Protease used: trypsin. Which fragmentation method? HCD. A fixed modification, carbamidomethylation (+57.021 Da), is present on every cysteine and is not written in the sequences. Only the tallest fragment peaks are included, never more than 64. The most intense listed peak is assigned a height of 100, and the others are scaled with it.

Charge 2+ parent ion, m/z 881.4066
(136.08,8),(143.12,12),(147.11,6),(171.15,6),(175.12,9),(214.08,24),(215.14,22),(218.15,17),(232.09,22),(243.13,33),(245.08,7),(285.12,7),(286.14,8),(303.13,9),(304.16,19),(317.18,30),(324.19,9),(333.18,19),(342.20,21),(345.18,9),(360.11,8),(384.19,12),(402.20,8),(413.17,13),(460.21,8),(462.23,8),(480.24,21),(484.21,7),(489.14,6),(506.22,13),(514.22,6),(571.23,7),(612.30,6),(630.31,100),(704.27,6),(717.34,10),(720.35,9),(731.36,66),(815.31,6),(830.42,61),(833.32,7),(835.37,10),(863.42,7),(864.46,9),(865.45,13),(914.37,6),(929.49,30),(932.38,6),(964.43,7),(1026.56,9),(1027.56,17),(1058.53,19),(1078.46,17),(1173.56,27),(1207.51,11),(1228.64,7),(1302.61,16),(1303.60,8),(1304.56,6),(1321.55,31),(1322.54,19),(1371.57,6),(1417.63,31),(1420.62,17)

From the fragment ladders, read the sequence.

The precursor sits at m/z 881.4066 with charge 2+, so the neutral mass is 1760.799 Da.

Beginning at water plus a proton (19.018), read the y ions from the C-terminus:
y1 147.11: +128.09 = K
y2 218.15: +71.04 = A
y3 333.18: +115.03 = D
y4 462.23: +129.05 = E
y6 630.31: +168.08 = a gap that could be A + P
y7 731.36: +101.05 = T
y8 830.42: +99.06 = V
y9 929.49: +99.07 = V
y10 1058.53: +129.04 = E
y11 1173.56: +115.03 = D
y12 1302.61: +129.05 = E
y13 1417.63: +115.02 = D
Beyond the last y ion, up to the whole peptide (MH+): 344.18 = an unassigned stretch

b-ion series, N-terminus onward, starting at 1.007 (a proton):
b 232.09: +231.08 = a gap that could be A + C(+57.02)
b 345.18: +113.09 = L/I
b 460.21: +115.03 = D
b 704.27: +244.06 = a gap that could be D + E
b 833.32: +129.05 = E
b 932.38: +99.06 = V

Putting the steps together: [gap 231.08]LDEDEVVT[gap 168.08]EDAK. This is not a full sequence. Any L could be I.

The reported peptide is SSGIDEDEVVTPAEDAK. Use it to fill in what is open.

SSG accounts for the 231.08 gap (calc. 231.086).
PA accounts for the 168.08 gap (calc. 168.090).
Whole peptide: calculated 1760.795 Da, measured 1760.799.

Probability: 0.99
Identified fragments: 147.11 (y1), 214.08 (b3-H2O), 218.15 (y2), 232.09 (b3), 245.08 (int DE), 286.14 (int GID), 317.18 (a4), 333.18 (y3), 345.18 (b4), 360.11 (int DED), 413.17 (int PAED), 460.21 (b5), 462.23 (y4), 484.21 (int PAEDA), 489.14 (int DEDE), 571.23 (b6-H2O), 612.30 (y6-H2O), 630.31 (y6), 704.27 (b7), 731.36 (y7), 815.31 (b8-H2O), 830.42 (y8), 833.32 (b8), 914.37 (b9-H2O), 929.49 (y9), 932.38 (b9), 1058.53 (y10), 1173.56 (y11), 1302.61 (y12), 1417.63 (y13)